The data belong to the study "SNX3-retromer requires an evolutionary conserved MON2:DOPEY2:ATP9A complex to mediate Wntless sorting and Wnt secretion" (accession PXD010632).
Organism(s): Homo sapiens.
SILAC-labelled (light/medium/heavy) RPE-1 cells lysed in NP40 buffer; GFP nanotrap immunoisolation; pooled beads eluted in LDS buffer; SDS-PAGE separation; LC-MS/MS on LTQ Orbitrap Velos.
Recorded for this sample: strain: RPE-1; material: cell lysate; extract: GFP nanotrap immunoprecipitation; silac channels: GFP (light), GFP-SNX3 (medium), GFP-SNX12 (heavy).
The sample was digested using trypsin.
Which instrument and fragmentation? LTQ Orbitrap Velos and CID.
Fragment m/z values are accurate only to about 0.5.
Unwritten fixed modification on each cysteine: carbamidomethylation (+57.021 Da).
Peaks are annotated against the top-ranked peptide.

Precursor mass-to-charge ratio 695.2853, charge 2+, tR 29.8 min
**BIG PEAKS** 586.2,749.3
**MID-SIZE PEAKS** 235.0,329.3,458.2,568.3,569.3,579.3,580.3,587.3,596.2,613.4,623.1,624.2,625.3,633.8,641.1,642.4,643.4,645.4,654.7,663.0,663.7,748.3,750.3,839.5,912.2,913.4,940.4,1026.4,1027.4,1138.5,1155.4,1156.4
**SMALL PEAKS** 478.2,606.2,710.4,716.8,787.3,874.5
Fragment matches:
  749.3 y6
  586.2 y5
  1155.4 y9
  912.2 y7
  750.3 y6 M+1
  641.1 b5
  458.2 y4
  1026.4 y8
  1156.4 y9 M+1
  1027.4 y8 M+1
  569.3 y5-NH3 or y9-H2O++
  568.3 y5-H2O
  587.3 y5 M+1
  913.4 y7 M+1
  623.1 b5-H2O
  1138.5 y9-NH3
  235.0 b2
  478.2 b4
Possible sequences:
* SM(+15.99)ENYYQESGR(+10.01) [99%]
Chemical formula: C50[13C]6H82N12[15N]4O23S
Theoretical neutral mass: 1388.5542 Da
Precursor error: +1.3 ppm
Explained intensity: 60%
Observed mass: 1388.556 Da
Order taken from the database: S1-M2, E8-R11